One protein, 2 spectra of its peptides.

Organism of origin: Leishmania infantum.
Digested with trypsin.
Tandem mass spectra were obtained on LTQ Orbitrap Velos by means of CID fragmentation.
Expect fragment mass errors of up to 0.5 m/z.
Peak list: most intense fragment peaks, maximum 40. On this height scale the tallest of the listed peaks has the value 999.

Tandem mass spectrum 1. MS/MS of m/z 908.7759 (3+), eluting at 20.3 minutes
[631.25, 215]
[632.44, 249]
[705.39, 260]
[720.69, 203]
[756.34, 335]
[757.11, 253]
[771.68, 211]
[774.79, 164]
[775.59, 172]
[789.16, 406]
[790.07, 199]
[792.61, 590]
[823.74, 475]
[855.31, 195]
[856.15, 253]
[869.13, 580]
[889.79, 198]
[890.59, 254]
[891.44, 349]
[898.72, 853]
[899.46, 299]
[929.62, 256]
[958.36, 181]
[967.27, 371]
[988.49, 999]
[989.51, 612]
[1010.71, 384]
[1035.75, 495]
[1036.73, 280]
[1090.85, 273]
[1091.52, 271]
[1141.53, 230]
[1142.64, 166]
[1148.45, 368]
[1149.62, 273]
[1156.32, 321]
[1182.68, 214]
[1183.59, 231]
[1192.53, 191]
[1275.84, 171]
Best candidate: AASIALQHHPDINAHC[+57.0215]PADC[+57.0215]SALVR (prob. 0.99)
Explained peaks: y6+ 705.39 | b14++ 720.69 | b21+++ 756.34 | b15++ 789.16 | y14++ 792.61 | b16++ 869.13 | y8+ 891.44 | y16++ 898.72 | b9+ 929.62 | y17++ 967.27 | y9+ 988.49 | y9+ iso1 989.51 | b19++ 1010.71 | y18++ 1035.75 | b11+ 1141.53 | b11+ iso1 1142.64 | y10+ 1148.45 | y10+ iso1 1149.62 | y20++ 1156.32 | y21-H2O++ 1182.68 | b24++ 1275.84

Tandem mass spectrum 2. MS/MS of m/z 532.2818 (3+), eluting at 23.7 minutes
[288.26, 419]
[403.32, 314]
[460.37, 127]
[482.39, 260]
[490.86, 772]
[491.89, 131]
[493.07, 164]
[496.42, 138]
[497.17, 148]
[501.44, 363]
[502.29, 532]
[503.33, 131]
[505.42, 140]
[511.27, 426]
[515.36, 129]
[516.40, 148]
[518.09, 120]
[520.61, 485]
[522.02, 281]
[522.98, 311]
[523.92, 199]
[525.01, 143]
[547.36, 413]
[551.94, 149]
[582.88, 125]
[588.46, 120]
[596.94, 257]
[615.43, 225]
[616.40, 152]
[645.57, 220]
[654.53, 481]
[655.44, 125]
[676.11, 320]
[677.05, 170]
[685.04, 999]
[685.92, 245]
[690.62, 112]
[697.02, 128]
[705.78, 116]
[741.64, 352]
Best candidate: LLEHPENM[+15.9949]LVDLR (prob. 0.99)
Explained peaks: y2+ 288.26 | y3+ 403.32 | b8++ 490.86 | y4+ 502.29 | b9++ 547.36 | y9++ 551.94 | b10++ 596.94 | y5+ 615.43 | b11++ 654.53 | y11++ 685.04 | y12++ 741.64

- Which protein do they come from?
  Dihydrolipoamide acetyltransferase component of pyruvate dehydrogenase complex (LINF_050006700, A0A6L0WHQ2).

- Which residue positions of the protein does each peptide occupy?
  AASIALQHHPDINAHCPADCSALVR (309-333), LLEHPENMLVDLR (465-477).

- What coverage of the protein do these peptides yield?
  covered=38; length=477 residues; coverage=8%